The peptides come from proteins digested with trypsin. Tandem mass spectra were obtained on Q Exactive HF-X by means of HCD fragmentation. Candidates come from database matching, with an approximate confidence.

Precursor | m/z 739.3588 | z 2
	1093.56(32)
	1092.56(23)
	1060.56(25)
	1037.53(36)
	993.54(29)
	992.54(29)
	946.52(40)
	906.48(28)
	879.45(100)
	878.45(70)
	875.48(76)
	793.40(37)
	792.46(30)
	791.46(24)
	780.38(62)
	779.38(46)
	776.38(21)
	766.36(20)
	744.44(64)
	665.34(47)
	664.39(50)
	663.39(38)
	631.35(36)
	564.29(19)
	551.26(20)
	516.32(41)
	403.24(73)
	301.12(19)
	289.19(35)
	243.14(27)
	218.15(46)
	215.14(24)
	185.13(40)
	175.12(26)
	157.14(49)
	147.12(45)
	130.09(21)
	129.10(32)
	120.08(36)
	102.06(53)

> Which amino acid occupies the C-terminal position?
R, that is, arginine.

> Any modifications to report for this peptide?
No, nothing to report.

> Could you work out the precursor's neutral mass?
With 1.00728 as the proton mass, (m/z − 1.00728) × 2 = 1476.703 Da.

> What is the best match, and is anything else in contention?
1. TSNDNAMLEDVIR: firm

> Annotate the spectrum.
{"175.12": "y(1)", "631.35": "y(5)", "744.44": "y(6)", "875.48": "y(7)", "946.52": "y(8)", "1060.56": "y(9)", "102.06": "imm(E)"}

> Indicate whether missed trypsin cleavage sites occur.
Zero missed sites.

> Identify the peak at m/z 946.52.
m/z 946.52 is due to y(8), that is, the last 8 residues (AMLEDVIR), charge 1+.

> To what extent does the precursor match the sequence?
The theoretical value, m/z 739.3512, yields a relative error of +10.3 ppm.